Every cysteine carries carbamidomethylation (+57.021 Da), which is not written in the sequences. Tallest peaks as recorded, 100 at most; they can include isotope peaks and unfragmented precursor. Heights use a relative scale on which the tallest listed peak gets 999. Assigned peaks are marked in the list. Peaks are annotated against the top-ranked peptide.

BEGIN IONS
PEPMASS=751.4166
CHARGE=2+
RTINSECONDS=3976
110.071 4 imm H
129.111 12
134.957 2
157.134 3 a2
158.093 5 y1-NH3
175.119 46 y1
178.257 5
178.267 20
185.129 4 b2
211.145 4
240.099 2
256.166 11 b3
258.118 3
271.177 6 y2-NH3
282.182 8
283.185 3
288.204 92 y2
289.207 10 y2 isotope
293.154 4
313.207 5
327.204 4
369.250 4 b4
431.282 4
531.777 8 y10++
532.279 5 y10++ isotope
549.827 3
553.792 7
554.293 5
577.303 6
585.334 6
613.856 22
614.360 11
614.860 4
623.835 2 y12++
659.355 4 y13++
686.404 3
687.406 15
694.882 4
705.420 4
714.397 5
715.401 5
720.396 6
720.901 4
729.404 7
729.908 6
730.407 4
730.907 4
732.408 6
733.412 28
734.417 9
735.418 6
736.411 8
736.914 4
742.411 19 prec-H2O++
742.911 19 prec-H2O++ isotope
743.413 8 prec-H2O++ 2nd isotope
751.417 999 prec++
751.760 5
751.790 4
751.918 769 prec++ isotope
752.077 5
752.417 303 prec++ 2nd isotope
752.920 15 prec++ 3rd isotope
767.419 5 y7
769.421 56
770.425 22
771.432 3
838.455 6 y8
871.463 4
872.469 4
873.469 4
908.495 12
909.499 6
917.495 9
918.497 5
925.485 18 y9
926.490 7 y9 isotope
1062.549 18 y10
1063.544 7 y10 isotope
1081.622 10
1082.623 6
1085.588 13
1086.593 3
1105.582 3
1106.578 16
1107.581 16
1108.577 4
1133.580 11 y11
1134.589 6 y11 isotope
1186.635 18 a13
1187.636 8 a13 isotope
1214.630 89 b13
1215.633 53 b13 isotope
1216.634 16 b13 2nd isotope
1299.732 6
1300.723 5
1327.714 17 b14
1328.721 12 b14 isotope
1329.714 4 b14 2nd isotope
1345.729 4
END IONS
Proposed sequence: AIALAHSAAEAAHIR
Confidence in the match: 99%
Other possibilities: none
Theoretical neutral mass: 1500.8161 Da; Mass error: +1.7 ppm; Intensity explained: 84%; Bonds covered: 9 of 14; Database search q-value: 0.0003; Protein: Probable RNA polymerase sigma factor protein (Sigma-70) (RHE_CH03120, Q2K5K0); Location: 389-403; Measured neutral mass: 1500.819 Da

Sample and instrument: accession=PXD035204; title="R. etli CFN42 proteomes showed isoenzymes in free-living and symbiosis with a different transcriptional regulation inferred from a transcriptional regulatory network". Sample origin: Rhizobium etli CFN 42. Sample details: strain: CFN42; material: free-living cells; setting: free-living culture; time: 6 h growth; medium: minimal medium with ammonium chloride and succinate. The peptides result from digestion with trypsin. The peptide ions were fragmented by HCD; the mass spectrometer was LTQ.